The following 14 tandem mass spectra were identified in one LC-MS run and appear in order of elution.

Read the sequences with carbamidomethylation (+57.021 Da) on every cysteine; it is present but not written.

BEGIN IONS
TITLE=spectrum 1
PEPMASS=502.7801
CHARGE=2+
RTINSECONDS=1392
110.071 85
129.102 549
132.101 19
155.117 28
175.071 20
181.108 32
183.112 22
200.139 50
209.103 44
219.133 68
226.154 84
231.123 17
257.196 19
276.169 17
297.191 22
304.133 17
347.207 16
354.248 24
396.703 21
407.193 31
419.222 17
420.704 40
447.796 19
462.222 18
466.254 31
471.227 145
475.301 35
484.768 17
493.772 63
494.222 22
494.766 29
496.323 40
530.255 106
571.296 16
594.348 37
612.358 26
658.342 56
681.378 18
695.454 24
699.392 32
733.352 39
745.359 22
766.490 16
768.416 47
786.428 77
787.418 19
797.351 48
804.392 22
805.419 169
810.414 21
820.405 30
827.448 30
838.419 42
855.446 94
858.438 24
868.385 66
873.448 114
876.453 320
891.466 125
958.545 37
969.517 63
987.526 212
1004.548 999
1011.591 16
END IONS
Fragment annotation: 132.10 is y1+ +L; 219.13 is y2+ +S; 530.26 is y5+ +HSS; 805.42 is y7+ +FK; 876.45 is y8+ +A; 200.14 is b2+ +KA; 347.21 is b3+ +F; 475.30 is b4+ +K; 612.36 is b5+ +H; 699.39 is b6+ +S; 786.43 is b7+ +S; 873.45 is b8+ +S; 858.44 is y8-H2O+; 183.11 is b2-NH3+; 594.35 is b5-H2O+; 681.38 is b6-H2O+; 768.42 is b7-H2O+; 855.45 is b8-H2O+; 493.77 is p-H2O++; 1004.55 is p+; 110.07 is imm(H)
Proposed peptide: KAFKHSSSL
Estimated confidence: 0.99
Molecular formula: C45H73N13O13; Calculated mass: 1003.5451 Da; Precursor error: +0.6 ppm; Stretches of unproven order: none

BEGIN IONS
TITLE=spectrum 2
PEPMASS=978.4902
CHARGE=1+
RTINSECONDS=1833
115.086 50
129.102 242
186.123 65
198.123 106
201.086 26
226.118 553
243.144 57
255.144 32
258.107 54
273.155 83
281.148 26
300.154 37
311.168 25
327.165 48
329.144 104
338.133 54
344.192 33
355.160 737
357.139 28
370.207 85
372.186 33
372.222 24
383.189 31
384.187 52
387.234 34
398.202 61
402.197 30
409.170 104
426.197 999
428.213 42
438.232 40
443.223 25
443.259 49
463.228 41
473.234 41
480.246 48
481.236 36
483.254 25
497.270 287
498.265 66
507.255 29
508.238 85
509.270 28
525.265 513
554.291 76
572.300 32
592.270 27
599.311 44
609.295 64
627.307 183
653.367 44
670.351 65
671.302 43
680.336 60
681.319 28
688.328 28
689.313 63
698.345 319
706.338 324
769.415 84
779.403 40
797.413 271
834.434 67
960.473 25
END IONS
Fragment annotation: 281.15 is y2+ +VY; 706.34 is y6+; 834.43 is y7+ +K; 273.16 is b3+ +SGK; 370.21 is b4+ +P; 498.27 is b5+ +Q; 627.31 is b6+ +E; 698.35 is b7+ +A; 797.41 is b8+ +V; 688.33 is y6-H2O+; 689.31 is y6-NH3+; 680.34 is b7-H2O+; 681.32 is b7-NH3+; 779.40 is b8-H2O+; 599.31 is a6+; 670.35 is a7+; 769.42 is a8+; 960.47 is p-H2O+; 300.15 is int(EAV); 329.14 is int(QEA); 355.16 is int(PQE); 426.20 is int(PQEA); 428.21 is int(QEAV); 483.25 is int(KPQE); 525.27 is int(PQEAV)
Proposed peptide: SGKPQEAVY
Estimated confidence: 0.99
Molecular formula: C43H67N11O15; Calculated mass: 977.4818 Da; Precursor error: +1.1 ppm; Stretches of unproven order: S1-G2

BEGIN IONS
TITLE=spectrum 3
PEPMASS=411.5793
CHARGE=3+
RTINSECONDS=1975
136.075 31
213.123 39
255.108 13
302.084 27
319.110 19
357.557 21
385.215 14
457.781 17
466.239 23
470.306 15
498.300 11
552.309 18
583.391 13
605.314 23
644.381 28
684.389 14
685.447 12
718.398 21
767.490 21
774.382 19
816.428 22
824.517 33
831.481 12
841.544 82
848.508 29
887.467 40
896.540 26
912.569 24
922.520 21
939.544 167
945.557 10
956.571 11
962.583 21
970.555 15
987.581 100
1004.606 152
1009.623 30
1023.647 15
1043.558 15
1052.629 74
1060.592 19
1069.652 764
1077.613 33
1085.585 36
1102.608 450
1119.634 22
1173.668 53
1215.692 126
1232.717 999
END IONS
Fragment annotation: 466.24 is y3+ +QRY; 848.51 is y6+ +ILR; 1004.61 is y7+ +R; 1119.63 is y8+ +D; 385.22 is b3+ +LDR; 498.30 is b4+ +I; 767.49 is b6+ +LR; 605.31 is y4-NH3+; 718.40 is y5-NH3+; 831.48 is y6-NH3+; 987.58 is y7-NH3+; 1102.61 is y8-NH3+; 470.31 is a4+; 1232.72 is p+; 136.08 is imm(Y)
Proposed peptide: LDRILRQRY
Estimated confidence: 0.99
Molecular formula: C54H93N19O14; Calculated mass: 1231.7149 Da; Precursor error: +0.9 ppm; Stretches of unproven order: L5-R6, Q7-Y9

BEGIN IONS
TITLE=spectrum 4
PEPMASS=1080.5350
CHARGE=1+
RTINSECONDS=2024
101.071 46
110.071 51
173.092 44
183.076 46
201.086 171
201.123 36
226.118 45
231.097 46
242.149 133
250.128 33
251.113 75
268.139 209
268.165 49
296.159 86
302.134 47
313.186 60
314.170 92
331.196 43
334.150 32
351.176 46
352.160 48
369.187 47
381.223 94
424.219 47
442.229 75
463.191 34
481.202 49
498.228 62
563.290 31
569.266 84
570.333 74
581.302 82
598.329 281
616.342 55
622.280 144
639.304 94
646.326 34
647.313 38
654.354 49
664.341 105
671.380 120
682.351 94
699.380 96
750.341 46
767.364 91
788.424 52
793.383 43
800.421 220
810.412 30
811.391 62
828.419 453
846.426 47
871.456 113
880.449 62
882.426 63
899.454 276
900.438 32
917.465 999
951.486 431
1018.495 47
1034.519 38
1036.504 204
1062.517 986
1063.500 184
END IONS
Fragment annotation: 639.30 is y5+; 767.36 is y6+ +Q; 880.45 is y7+ +I; 951.49 is y8+ +A; 201.09 is b2+ +EA; 314.17 is b3+ +I; 442.23 is b4+ +Q; 598.33 is b5+ +R; 699.38 is b6+ +T; 828.42 is b7+ +E; 899.45 is b8+ +A; 622.28 is y5-NH3+; 750.34 is y6-NH3+; 424.22 is b4-H2O+; 581.30 is b5-NH3+; 682.35 is b6-NH3+; 810.41 is b7-H2O+; 811.39 is b7-NH3+; 882.43 is b8-NH3+; 173.09 is a2+; 570.33 is a5+; 671.38 is a6+; 800.42 is a7+; 871.46 is a8+; 1062.52 is p-H2O+; 1063.50 is p-NH3+; 231.10 is int(TE); 242.15 is int(IQ); 302.13 is int(TEA); 313.19 is int(AIQ); 101.07 is imm(Q)
Proposed peptide: EAIQRTEAY
Estimated confidence: 0.99
Molecular formula: C46H73N13O17; Calculated mass: 1079.5247 Da; Precursor error: +2.8 ppm; Stretches of unproven order: none

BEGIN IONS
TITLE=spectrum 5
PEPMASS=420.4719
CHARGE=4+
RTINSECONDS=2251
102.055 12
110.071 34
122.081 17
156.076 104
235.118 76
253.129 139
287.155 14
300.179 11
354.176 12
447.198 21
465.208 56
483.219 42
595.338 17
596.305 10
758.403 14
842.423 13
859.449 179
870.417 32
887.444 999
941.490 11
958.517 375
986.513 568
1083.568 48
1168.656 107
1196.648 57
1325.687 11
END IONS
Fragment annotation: 156.08 is y1+ +H; 253.13 is y2+ +P; 354.18 is y3+ +T; 483.22 is y4+ +E; 596.31 is y5+ +L; 595.34 is b5+; 758.40 is b6+ +Y; 887.44 is b7+ +E; 986.51 is b8+ +V; 1083.57 is b9+ +P; 1196.65 is b10+ +L; 1325.69 is b11+ +E; 235.12 is y2-H2O+; 465.21 is y4-H2O+; 870.42 is b7-NH3+; 859.45 is a7+; 958.52 is a8+; 1168.66 is a10+; 102.06 is imm(E); 110.07 is imm(H)
Proposed peptide: PANRRYEVPLETPH
Estimated confidence: 0.99
Molecular formula: C74H115N23O22; Calculated mass: 1677.8587 Da; Precursor error: -0.1 ppm; Stretches of unproven order: P1-R5

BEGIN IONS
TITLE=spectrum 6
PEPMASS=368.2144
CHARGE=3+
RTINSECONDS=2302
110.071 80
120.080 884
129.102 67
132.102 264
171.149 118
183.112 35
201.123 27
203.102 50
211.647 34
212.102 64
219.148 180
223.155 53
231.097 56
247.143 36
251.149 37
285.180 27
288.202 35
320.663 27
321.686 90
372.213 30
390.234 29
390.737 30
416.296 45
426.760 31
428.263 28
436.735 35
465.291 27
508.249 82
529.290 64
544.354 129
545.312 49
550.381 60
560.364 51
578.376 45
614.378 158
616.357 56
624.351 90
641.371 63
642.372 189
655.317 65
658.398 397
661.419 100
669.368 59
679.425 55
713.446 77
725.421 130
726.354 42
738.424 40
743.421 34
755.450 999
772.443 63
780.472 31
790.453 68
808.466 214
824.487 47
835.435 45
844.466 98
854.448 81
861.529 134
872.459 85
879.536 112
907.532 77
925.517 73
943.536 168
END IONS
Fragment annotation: 132.10 is y1+ +L; 529.29 is b4+; 642.37 is b5+ +I; 321.69 is b5++; 743.42 is b6+ +T; 372.21 is b6++; 872.46 is b7+ +E; 436.74 is b7++; 465.29 is b4-CH4SO+; 578.38 is b5-CH4SO+; 679.43 is b6-CH4SO+; 808.47 is b7-CH4SO+; 854.45 is b7-H2O+; 907.53 is b8-CH4SO+; 614.38 is a5+; 844.47 is a7+
Proposed peptide: M[+15.9949]PRKITEVL
Estimated confidence: 0.90
Molecular formula: C48H87N13O14S; Calculated mass: 1101.6216 Da; Precursor error: -0.2 ppm; Stretches of unproven order: M1-K4

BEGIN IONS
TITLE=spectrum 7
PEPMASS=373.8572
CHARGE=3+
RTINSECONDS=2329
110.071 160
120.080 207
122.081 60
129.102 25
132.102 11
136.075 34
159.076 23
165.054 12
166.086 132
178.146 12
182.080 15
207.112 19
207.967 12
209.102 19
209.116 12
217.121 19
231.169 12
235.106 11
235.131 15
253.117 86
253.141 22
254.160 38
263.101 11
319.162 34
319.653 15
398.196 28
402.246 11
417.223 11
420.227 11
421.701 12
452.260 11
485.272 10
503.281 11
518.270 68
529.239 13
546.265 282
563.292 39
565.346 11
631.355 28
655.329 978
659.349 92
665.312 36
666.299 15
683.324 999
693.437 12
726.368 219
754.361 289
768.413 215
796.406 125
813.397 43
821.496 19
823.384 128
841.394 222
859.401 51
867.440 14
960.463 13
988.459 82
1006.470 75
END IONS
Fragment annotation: 132.10 is y1+ +I; 254.16 is b2+ +PR; 417.22 is b3+ +Y; 209.12 is b3++; 546.27 is b4+ +E; 683.32 is b5+ +H; 754.36 is b6+ +A; 841.39 is b7+ +S; 988.46 is b8+ +F; 529.24 is b4-NH3+; 665.31 is b5-H2O+; 666.30 is b5-NH3+; 823.38 is b7-H2O+; 518.27 is a4+; 655.33 is a5+; 726.37 is a6+; 813.40 is a7+; 960.46 is a8+; 159.08 is int(AS); 207.11 is int(SF-CO); 209.10 is int(HA); 235.11 is int(SF); 110.07 is imm(H); 120.08 is imm(F); 136.08 is imm(Y)
Proposed peptide: PRYEHASFI
Estimated confidence: 0.99
Molecular formula: C52H74N14O14; Calculated mass: 1118.5509 Da; Precursor error: -1.0 ppm; Stretches of unproven order: P1-R2

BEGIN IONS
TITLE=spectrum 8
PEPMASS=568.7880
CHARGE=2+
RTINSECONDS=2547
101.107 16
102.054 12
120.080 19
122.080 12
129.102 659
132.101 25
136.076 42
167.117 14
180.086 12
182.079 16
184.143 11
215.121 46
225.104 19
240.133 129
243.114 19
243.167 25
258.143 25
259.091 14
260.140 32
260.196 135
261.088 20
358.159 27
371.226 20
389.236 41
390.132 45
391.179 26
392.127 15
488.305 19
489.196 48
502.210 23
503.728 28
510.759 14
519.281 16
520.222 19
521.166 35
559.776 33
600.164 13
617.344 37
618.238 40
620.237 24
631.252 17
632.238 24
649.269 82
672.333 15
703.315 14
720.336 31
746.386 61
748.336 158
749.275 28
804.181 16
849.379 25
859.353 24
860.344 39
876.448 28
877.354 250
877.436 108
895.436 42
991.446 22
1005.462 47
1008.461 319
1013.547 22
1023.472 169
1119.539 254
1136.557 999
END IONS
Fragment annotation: 132.10 is y1+ +L; 260.20 is y2+ +K; 389.24 is y3+ +E; 488.31 is y4+ +V; 617.34 is y5+ +E; 746.39 is y6+ +E; 877.44 is y7+ +M; 1008.46 is y8+ +M; 260.14 is b2+ +KM; 391.18 is b3+ +M; 520.22 is b4+ +E; 649.27 is b5+ +E; 748.34 is b6+ +V; 1005.46 is b8+ +EK; 243.17 is y2-NH3+; 371.23 is y3-H2O+; 991.45 is y8-NH3+; 243.11 is b2-NH3+; 502.21 is b4-H2O+; 631.25 is b5-H2O+; 632.24 is b5-NH3+; 859.35 is b7-H2O+; 860.34 is b7-NH3+; 101.11 is a1+; 720.34 is a6+; 559.78 is p-H2O++; 1136.56 is p+; 358.16 is int(EEV); 390.13 is int(MEE); 392.13 is int(MME); 489.20 is int(MEEV); 521.17 is int(MMEE); 102.05 is imm(E)
Proposed peptide: KMMEEVEKL
Estimated confidence: 0.99
Molecular formula: C48H85N11O16S2; Calculated mass: 1135.5617 Da; Precursor error: -0.2 ppm; Stretches of unproven order: none

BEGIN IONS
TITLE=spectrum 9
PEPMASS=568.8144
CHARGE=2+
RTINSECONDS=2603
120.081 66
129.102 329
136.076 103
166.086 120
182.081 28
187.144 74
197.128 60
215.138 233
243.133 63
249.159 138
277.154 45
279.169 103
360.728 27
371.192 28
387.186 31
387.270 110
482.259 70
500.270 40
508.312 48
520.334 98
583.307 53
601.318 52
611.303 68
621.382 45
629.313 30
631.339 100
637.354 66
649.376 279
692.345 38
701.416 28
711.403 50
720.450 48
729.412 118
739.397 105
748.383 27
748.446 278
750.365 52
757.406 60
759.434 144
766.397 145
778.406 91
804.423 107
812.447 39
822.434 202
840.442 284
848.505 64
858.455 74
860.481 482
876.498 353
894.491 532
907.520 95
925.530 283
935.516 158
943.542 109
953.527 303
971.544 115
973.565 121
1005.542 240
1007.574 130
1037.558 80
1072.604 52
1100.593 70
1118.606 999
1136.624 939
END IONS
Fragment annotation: 166.09 is y1+ +F; 279.17 is y2+ +L; 508.31 is y4+ +KT; 637.35 is y5+ +E; 766.40 is y6+ +E; 894.49 is y7+ +K; 1007.57 is y8+ +L; 243.13 is b2+ +EL; 500.27 is b4+ +KE; 629.31 is b5+ +E; 757.41 is b6+ +K; 858.46 is b7+ +T; 971.54 is b8+ +L; 748.38 is y6-H2O+; 482.26 is b4-H2O+; 611.30 is b5-H2O+; 739.40 is b6-H2O+; 840.44 is b7-H2O+; 953.53 is b8-H2O+; 215.14 is a2+; 601.32 is a5+; 729.41 is a6+; 943.54 is a8+; 1136.62 is p+; 387.19 is int(KEE); 120.08 is imm(F)
Proposed peptide: ELKEEKTLF
Estimated confidence: 0.99
Molecular formula: C52H85N11O17; Calculated mass: 1135.6125 Da; Precursor error: +1.5 ppm; Stretches of unproven order: none

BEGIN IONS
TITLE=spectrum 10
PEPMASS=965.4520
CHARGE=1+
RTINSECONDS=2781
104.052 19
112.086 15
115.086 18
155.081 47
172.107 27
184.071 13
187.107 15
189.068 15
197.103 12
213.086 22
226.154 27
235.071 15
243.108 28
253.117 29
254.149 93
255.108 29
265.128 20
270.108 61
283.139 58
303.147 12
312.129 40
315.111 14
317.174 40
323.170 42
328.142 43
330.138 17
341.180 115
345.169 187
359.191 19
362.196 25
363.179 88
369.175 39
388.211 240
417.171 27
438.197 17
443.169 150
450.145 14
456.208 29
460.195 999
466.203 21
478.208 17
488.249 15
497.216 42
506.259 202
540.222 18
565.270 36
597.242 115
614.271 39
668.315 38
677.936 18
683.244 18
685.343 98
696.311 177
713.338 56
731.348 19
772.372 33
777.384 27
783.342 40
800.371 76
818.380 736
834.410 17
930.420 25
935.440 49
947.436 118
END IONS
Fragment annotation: 253.12 is y2+ +SF; 506.26 is y5+ +PGV; 777.38 is y7+ +RD; 834.41 is y8+ +G; 189.07 is b2+ +MG; 345.17 is b3+ +R; 460.20 is b4+ +D; 614.27 is b6+ +PG; 713.34 is b7+ +V; 800.37 is b8+ +S; 488.25 is y5-H2O+; 443.17 is b4-NH3+; 540.22 is b5-NH3+; 597.24 is b6-NH3+; 696.31 is b7-NH3+; 783.34 is b8-NH3+; 317.17 is a3+; 685.34 is a7+; 772.37 is a8+; 947.44 is p-H2O+; 155.08 is int(PG); 187.11 is int(VS); 213.09 is int(DP); 254.15 is int(PGV); 270.11 is int(DPG); 341.18 is int(PGVS); 369.18 is int(DPGV); 104.05 is imm(M); 112.09 is imm(R-NH3)
Proposed peptide: MGRDPGVSF
Estimated confidence: 0.99
Molecular formula: C41H64N12O13S; Calculated mass: 964.4437 Da; Precursor error: +1.1 ppm; Stretches of unproven order: P5-G6

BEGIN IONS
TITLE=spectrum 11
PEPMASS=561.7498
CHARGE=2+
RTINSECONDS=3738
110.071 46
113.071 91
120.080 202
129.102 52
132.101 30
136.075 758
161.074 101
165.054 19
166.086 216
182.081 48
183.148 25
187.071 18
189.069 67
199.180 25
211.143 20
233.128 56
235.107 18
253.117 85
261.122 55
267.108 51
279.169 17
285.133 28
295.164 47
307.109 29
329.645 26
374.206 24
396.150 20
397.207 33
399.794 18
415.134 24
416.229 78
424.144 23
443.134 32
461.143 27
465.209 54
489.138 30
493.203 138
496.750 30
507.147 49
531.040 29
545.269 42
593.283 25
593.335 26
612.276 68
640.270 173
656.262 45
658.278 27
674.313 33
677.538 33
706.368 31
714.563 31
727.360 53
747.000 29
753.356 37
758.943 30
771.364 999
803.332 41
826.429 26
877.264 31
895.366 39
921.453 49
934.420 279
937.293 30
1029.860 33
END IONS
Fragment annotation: 132.10 is y1+ +I; 279.17 is y2+ +F; 416.23 is y3+ +H; 545.27 is y4+ +E; 674.31 is y5+ +E; 771.36 is y6+ +P; 934.42 is y7+ +Y; 189.07 is b2+ +GM; 753.36 is y6-H2O+; 161.07 is a2+; 233.13 is int(YP-CO); 261.12 is int(YP); 267.11 is int(EH); 285.13 is int(HF); 396.15 is int(EEH); 493.20 is int(PEEH); 640.27 is int(PEEHF); 110.07 is imm(H); 120.08 is imm(F); 136.08 is imm(Y)
Proposed peptide: GMYPEEHFI
Estimated confidence: 0.99
Molecular formula: C52H71N11O15S; Calculated mass: 1121.4852 Da; Precursor error: -0.1 ppm; Stretches of unproven order: G1-M2

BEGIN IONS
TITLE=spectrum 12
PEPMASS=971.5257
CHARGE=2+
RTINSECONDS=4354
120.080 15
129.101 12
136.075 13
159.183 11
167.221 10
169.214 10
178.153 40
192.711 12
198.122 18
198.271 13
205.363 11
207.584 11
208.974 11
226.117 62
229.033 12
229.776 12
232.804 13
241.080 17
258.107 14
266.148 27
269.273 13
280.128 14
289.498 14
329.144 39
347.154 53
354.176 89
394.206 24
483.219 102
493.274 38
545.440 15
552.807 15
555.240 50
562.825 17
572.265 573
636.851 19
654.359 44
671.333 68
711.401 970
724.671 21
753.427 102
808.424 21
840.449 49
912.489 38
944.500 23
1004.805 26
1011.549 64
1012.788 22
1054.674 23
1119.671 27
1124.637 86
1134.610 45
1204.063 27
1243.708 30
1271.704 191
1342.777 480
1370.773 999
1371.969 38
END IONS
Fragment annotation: 347.15 is y3+ +QEA; 572.27 is y5+ +PQ; 671.33 is y6+ +V; 912.49 is b9+; 1011.55 is b10+ +V; 1124.64 is b11+ +L; 562.83 is b11++; 1271.70 is b12+ +F; 1370.77 is b13+ +V; 329.14 is y3-H2O+; 555.24 is y5-NH3+; 1243.71 is a12+; 1342.78 is a13+; 198.12 is int(PQ-CO); 226.12 is int(PQ); 258.11 is int(QE); 354.18 is int(PQQ); 483.22 is int(PQQE); 120.08 is imm(F)
Proposed peptide: SSGLPRNTVVLFVPQQEA
Estimated confidence: 0.90
Molecular formula: C86H140N24O27; Calculated mass: 1941.0320 Da; Precursor error: +2.5 ppm; Stretches of unproven order: S1-V9, P14-Q15, Q16-A18

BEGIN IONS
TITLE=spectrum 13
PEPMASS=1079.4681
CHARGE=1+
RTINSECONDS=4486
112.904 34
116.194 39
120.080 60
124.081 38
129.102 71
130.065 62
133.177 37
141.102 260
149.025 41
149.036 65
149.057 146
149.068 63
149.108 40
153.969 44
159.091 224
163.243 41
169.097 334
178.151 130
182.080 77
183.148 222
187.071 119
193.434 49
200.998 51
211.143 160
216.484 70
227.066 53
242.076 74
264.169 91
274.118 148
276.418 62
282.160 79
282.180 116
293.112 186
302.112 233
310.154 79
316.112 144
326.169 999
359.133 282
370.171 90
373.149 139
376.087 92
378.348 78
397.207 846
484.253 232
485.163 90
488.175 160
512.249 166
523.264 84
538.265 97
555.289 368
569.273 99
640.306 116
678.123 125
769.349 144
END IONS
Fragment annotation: 182.08 is y1+ +Y; 169.10 is b2+ +AP; 282.18 is b3+ +I; 397.21 is b4+ +D; 640.31 is b6+ +WG; 769.35 is b7+ +E; 293.11 is y2-H2O+; 141.10 is a2+; 316.11 is int(GEE); 326.17 is int(PID); 359.13 is int(DWG); 373.15 is int(WGE); 488.18 is int(DWGE); 512.25 is int(PIDW); 569.27 is int(PIDWG); 159.09 is imm(W)
Proposed peptide: APIDWGEEY
Estimated confidence: 0.99
Molecular formula: C50H66N10O17; Calculated mass: 1078.4607 Da; Precursor error: +0.1 ppm; Stretches of unproven order: A1-P2, W5-G6

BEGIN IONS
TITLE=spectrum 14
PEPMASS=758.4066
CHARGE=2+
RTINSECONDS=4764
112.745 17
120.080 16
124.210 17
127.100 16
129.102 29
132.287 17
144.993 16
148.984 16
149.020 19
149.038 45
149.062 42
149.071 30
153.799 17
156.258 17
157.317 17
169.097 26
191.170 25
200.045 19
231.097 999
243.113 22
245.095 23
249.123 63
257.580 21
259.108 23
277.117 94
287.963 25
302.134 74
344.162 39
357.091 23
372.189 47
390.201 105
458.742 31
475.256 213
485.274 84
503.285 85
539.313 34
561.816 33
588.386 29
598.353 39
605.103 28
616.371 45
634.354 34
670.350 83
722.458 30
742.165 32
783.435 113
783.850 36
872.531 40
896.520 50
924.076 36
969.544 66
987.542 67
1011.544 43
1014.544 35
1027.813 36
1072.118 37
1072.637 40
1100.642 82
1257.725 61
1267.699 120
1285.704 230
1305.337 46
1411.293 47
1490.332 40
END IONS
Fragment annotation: 231.10 is y2+ +PD; 302.13 is y3+ +A; 277.12 is b2+ +EF; 390.20 is b3+ +L; 503.29 is b4+ +L; 616.37 is b5+ +L; 872.53 is b8+ +KGA; 987.54 is b9+ +D; 1100.64 is b10+ +I; 1285.70 is b12+ +NA; 259.11 is b2-H2O+; 372.19 is b3-H2O+; 485.27 is b4-H2O+; 598.35 is b5-H2O+; 969.54 is b9-H2O+; 1267.70 is b12-H2O+; 634.35 is b12-H2O++; 249.12 is a2+; 1072.64 is a10+; 169.10 is int(AP); 120.08 is imm(F)
Proposed peptide: EFLLLKGADINAPD
Estimated confidence: 0.99
Molecular formula: C69H110N16O22; Calculated mass: 1514.7981 Da; Precursor error: +0.4 ppm; Stretches of unproven order: E1-F2, K6-A8, P13-D14

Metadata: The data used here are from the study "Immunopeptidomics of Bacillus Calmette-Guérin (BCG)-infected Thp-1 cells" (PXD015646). The study looks for mycobacterial peptides presented by HLA molecules on THP-1 macrophages infected with BCG, to find new tuberculosis vaccine antigens. HLA class I (W6/32) peptides were eluted from infected cells under several conditions (live or heat-killed BCG, with or without IFN-gamma plus anti-IL10, harvested at 1 or 7 days). Each sample was split into two HPLC fraction pools. Sample details: organism: Homo sapiens infected with Mycobacterium bovis BCG; strain: THP-1; material: macrophage-like cells (PMA-differentiated); treatment: infection with BCG-GFP; extract: HLA class I-bound peptides (W6/32 immunoprecipitation); fraction: pooled odd HPLC fractions. Keep in mind that nobody digested this sample with a protease before measuring it. The instrument was Orbitrap Fusion Lumos.